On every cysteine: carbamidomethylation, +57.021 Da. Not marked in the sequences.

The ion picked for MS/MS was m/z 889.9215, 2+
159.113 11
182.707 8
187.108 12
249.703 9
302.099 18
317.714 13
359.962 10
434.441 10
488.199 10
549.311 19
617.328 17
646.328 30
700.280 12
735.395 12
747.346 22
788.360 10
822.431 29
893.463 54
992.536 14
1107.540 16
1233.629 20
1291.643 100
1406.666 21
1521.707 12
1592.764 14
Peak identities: y(5) at 549.311 | y(6) at 735.395 | y(7) at 822.431 | y(8) at 893.463 | y(9) at 992.536 | y(10) at 1107.540 | y(12) at 1291.643 | y(12) 2+ at 646.328 | y(13) at 1406.666 | y(14) at 1521.707 | y(15) at 1592.764 | b(2) at 187.108 | b(5) at 488.199 | y(15)-NH3 2+ at 788.360 | a(2) at 159.113 | ADD internal at 302.099
Proposed peptide: SVADDPSDVASWGFLGR, high
Modified residues: none; Monoisotopic mass: 1777.8271 Da; Error: +0.7 ppm; Share of listed intensity explained: 76%; Bond coverage: 10 of 16; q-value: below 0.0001; Source protein: SPBc2 prophage-derived glycosyltransferase SunS (sunS1, A0A0D8FWE2); Location: 296-312; Taxon: Ferrimicrobium acidiphilum; Precursor neutral mass: 1777.828 Da

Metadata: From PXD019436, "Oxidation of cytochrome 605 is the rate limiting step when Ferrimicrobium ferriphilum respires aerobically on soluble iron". The sample is from Ferrimicrobium acidiphilum DSM 19497. Recorded for this sample: strain: DSM 19497; material: cells. The protease used was trypsin. The mass spectrometer used was Orbitrap Fusion, with HCD as the fragmentation method.